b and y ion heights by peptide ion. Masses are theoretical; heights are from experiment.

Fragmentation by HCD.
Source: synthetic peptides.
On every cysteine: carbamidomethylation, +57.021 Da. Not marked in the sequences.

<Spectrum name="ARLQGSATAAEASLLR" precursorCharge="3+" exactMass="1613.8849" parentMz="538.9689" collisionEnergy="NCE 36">
<MZ>175.119 228.146 288.203 307.174 341.230 342.693 380.222 393.217 401.287 428.735 464.254 469.288 488.319 526.310 559.356 613.342 684.379 688.399 759.436 785.426 830.473 856.464 927.501 931.521 1002.558 1056.543</MZ>
<i>290 30 180 40 30 20 20 100 150 40 20 120 549 100 999 210 370 749 699 260 300 310 150 80 10 30</i>
<annotation>"y1" "b2" "y2" "b6^2" "b3" "b7^2" "y7^2" "b8^2" "y3" "b9^2" "b10^2" "b4" "y4" "b5" "y5" "b6" "b7" "y6" "y7" "b8" "y8" "b9" "b10" "y9" "y10" "b11"</annotation>
</Spectrum>

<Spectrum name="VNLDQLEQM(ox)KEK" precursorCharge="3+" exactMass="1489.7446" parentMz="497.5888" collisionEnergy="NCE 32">
<MZ>147.113 214.119 276.155 327.203 404.250 404.697 442.230 461.239 525.268 551.286 570.288 582.782 639.324 679.344 683.372 696.345 808.387 921.471 1049.530 1164.557</MZ>
<i>260 769 180 30 200 60 20 160 340 330 20 749 949 450 10 999 669 519 160 360</i>
<annotation>"y1" "b2" "y2" "b3" "y3" "y6^2" "b4" "y7^2" "y8^2" "y4" "b5" "y9^2" "y10^2" "y5" "b6" "y11^2" "y6" "y7" "y8" "y9"</annotation>
</Spectrum>

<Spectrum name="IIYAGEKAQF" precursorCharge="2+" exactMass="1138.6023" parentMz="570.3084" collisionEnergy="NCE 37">
<MZ>166.086 227.175 294.145 365.182 390.239 461.276 493.277 622.320 647.340 679.341 750.378 846.472 913.441 1026.526</MZ>
<i>190 999 90 40 130 20 430 80 20 450 380 40 350 20</i>
<annotation>"y1" "b2" "y2" "y3" "b3" "b4" "y4" "y5" "b6" "y6" "y7" "b8" "y8" "y9"</annotation>
</Spectrum>

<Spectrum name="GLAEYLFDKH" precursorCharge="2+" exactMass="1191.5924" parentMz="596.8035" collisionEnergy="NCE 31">
<MZ>156.077 171.113 242.150 284.172 371.193 399.199 411.711 476.232 511.751 534.256 546.267 568.293 647.340 659.351 822.414 951.457 1022.494</MZ>
<i>999 210 140 60 50 40 40 30 120 30 110 30 30 110 120 60 90</i>
<annotation>"y1" "b2" "b3" "y2" "b4" "y3" "y6^2" "y7^2" "y8^2" "b5" "y4" "y9^2" "b6" "y5" "y6" "y7" "y8"</annotation>
</Spectrum>

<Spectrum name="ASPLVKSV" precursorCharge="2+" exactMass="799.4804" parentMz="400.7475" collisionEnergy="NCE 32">
<MZ>118.086 159.076 205.118 321.713 333.213 365.229 432.282 545.366 642.419</MZ>
<i>70 180 80 999 370 20 330 270 170</i>
<annotation>"y1" "b2" "y2" "y6^2" "y3" "y7^2" "y4" "y5" "y6"</annotation>
</Spectrum>

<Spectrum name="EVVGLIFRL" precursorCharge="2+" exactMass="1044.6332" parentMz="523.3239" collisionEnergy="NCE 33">
<MZ>229.118 288.203 328.187 331.223 385.208 435.271 498.292 548.355 661.440 718.461 817.529</MZ>
<i>340 50 20 10 30 330 10 549 170 999 669</i>
<annotation>"b2" "y2" "b3" "y5^2" "b4" "y3" "b5" "y4" "y5" "y6" "y7"</annotation>
</Spectrum>

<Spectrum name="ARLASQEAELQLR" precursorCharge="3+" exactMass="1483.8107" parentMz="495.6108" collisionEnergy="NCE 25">
<MZ>175.119 208.634 228.146 250.153 265.176 288.203 314.182 329.698 341.230 365.216 378.704 412.267 414.222 416.262 429.738 478.743 499.299 529.346 535.285 627.357 658.388 729.425 756.400 827.437 858.468 956.480 1069.564</MZ>
<i>120 10 30 20 80 200 90 20 20 70 350 260 150 440 10 80 240 769 10 490 999 659 529 180 260 170 20</i>
<annotation>"y1" "y3^2" "b2" "b5^2" "y4^2" "y2" "b6^2" "y5^2" "b3" "y6^2" "b7^2" "b4" "b8^2" "y3" "y7^2" "b9^2" "b5" "y4" "b10^2" "b6" "y5" "y6" "b7" "b8" "y7" "b9" "b10"</annotation>
</Spectrum>

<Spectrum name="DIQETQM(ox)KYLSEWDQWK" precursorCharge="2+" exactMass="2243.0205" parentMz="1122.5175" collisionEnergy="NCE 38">
<MZ>147.113 229.118 333.192 357.177 461.251 486.219 576.278 587.267 762.357 891.400 892.396 978.432 1091.516 1254.579 1382.674</MZ>
<i>450 679 999 669 260 500 380 130 470 220 80 390 350 360 80</i>
<annotation>"y1" "b2" "y2" "b3" "y3" "b4" "y4" "b5" "y5" "y6" "b14^2" "y7" "y8" "y9" "y10"</annotation>
</Spectrum>

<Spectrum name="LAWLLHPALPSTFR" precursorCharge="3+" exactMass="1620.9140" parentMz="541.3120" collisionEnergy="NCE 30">
<MZ>175.119 185.128 304.164 371.208 423.235 444.751 484.292 510.267 513.280 569.822 607.320 626.364 719.404 720.404 734.435 754.922 791.441 831.488 888.494 902.525 1015.609 1025.553 1138.637</MZ>
<i>20 200 110 120 20 70 30 50 230 50 290 110 480 120 20 230 60 30 999 30 20 100 40</i>
<annotation>"y1" "b2" "y5^2" "b3" "y3" "y8^2" "b4" "y4" "y9^2" "y10^2" "y5" "y11^2" "y12^2" "y6" "b6" "y13^2" "y7" "b7" "y8" "b8" "b9" "y9" "y10"</annotation>
</Spectrum>